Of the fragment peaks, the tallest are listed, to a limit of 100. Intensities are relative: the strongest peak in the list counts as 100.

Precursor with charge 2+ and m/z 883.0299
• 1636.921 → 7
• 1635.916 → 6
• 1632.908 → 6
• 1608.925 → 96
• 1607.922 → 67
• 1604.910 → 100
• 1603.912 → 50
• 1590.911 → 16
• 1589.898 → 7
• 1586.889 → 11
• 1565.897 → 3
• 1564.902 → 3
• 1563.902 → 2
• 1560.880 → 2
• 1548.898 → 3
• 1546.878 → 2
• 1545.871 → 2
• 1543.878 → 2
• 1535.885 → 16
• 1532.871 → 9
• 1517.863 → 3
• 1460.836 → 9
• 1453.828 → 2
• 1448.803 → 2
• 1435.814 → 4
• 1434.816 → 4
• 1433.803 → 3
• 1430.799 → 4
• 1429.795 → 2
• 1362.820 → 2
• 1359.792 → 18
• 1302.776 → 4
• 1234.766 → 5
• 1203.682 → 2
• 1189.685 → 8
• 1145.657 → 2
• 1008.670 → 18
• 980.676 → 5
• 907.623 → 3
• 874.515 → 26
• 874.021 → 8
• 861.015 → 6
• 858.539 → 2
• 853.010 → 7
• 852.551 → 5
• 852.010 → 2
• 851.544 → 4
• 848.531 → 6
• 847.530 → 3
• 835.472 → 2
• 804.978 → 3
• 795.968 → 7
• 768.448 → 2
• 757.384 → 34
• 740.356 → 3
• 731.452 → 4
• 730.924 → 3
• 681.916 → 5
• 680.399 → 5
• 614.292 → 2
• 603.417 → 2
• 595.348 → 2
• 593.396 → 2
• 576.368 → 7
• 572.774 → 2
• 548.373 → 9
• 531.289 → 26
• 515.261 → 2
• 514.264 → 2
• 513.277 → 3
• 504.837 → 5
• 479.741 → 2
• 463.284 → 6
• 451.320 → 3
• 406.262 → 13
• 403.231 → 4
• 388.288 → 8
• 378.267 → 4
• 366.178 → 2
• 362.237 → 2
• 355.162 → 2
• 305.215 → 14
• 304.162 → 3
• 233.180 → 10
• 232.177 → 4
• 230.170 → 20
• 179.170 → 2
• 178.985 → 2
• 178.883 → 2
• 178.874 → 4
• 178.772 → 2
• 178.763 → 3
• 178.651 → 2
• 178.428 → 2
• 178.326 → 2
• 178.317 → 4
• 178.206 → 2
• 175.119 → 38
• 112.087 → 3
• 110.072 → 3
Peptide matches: {"(+304.21)-TGLK(+304.21)PEQVER": "very high"}
Modifications: a TMTpro tag on the N-terminus and a TMTpro tag on K4; Chemical formula: C65[13C]14H135N17[15N]4O23; Calculated mass: 1764.0391 Da; Precursor error: +3.5 ppm; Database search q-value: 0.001; Source protein: Aspartate aminotransferase, mitochondrial (GOT2, P00505); Cleavage: one end was not made by the enzyme
Identified fragments: 112.087 -> R-NH3 immonium, 175.119 -> y1, 304.162 -> y2, 305.215 -> cleaved tag, 355.162 -> int PEQ, 378.267 -> a1, 403.231 -> y3, 406.262 -> b1, 463.284 -> b2, 513.277 -> y4-H2O, 514.264 -> y4-NH3, 531.289 -> y4, 548.373 -> a3, 576.368 -> b3, 595.348 -> y7++, 603.417 -> int GLK(+304.21), 680.399 -> y9++, 681.916 -> b7++, 731.452 -> b8++, 740.356 -> y6-NH3, 757.384 -> y6, 795.968 -> b9++, 874.021 -> precursor-H2O++, 874.515 -> precursor-NH3++, 980.676 -> a4, 1008.670 -> b4, 1189.685 -> y7, 1234.766 -> b6, 1302.776 -> y8, 1359.792 -> y9, 1362.820 -> b7

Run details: Experimental condition: organism: Homo sapiens; influenza A virus; strain: A549; material: cells; fraction: F14. The protein sample was treated with trypsin for digestion. Peptides were fragmented with HCD.